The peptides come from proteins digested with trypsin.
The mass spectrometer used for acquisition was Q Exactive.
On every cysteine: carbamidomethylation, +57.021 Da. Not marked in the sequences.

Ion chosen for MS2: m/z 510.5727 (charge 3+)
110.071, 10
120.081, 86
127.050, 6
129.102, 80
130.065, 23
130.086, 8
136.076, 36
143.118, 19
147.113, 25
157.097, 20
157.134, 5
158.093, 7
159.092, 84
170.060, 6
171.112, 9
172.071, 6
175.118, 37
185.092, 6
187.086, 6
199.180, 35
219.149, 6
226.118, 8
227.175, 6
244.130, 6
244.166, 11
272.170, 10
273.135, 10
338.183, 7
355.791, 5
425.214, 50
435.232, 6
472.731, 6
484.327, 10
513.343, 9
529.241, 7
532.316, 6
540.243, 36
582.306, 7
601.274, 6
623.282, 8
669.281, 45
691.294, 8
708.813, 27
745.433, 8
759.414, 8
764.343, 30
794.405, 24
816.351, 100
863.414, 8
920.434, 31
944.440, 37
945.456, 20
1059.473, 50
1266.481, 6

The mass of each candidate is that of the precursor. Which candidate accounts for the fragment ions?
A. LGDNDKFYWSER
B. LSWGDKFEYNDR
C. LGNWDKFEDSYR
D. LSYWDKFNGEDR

Option: C; peptide: LGNWDKFEDSYR.

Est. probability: 99%
What each peak is: 175.118 [y1], 338.183 [y2], 425.214 [y3], 540.243 [y4], 669.281 [y5], 816.351 [y6], 944.440 [y7], 472.731 [y7^2], 1059.473 [y8], 623.282 [y9^2], 708.813 [y11^2], 171.112 [b2], 158.093 [y1-17], 143.118 [a2], 172.071 [internal GN], 244.130 [internal DK], 120.081 [imm(F)], 136.076 [imm(Y)], 159.092 [imm(W)]